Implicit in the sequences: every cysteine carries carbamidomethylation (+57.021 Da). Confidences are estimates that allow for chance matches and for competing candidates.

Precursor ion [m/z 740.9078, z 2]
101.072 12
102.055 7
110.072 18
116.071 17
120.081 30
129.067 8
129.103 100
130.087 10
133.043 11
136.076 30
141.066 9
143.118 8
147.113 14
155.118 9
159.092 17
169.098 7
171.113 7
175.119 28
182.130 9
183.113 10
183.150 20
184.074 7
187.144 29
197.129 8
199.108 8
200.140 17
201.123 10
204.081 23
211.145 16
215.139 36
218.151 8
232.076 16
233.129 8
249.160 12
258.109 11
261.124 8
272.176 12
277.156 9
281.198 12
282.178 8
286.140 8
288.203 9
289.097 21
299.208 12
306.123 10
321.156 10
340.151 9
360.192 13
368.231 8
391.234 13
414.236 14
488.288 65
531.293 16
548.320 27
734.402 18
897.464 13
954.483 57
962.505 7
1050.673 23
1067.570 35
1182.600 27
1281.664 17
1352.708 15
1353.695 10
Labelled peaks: 136.076: Y immonium, 159.092: W immonium, 175.119: y1, 182.130: b2-H2O, 183.113: b2-NH3, 200.140: b2, 281.198: b3-H2O, 282.178: b3-NH3, 286.140: internal-AVD, 299.208: b3, 321.156: y2-NH3, 414.236: b4, 531.293: y4-NH3, 548.320: y4, 734.402: y5, 897.464: y6, 954.483: y7, 1067.570: y8, 1182.600: y9, 1281.664: y10, 1352.708: y11
Proposed peptide: KAVDIGYWPLYR
Chance of being right: 0.90
Alternatives: none
Modifications: none
Molecular formula: C72H105N17O17
Theoretical neutral mass: 1479.7874 Da
Mass error: +9.2 ppm
Share of listed intensity explained: 37%
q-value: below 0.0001
Protein: Sulfite reductase [NADPH] subunit beta (cys-4, Q7S8U6)
Position in protein: 708-719
Organism: Neurospora crassa
Order not fixed by the main ion series: P9-Y11

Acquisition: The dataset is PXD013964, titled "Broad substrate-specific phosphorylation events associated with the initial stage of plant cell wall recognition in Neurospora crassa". Source organism: Neurospora crassa. Sample conditions: strain: FGSC 2489; genotype: wild type; medium: Vogel's salts, pre-grown on 2% sucrose; treatment: D-galacturonic acid + L-rhamnose; dose: 1 mM each; time: 2 minute. Enzymatic digestion was performed using trypsin. Instrument | Q Exactive.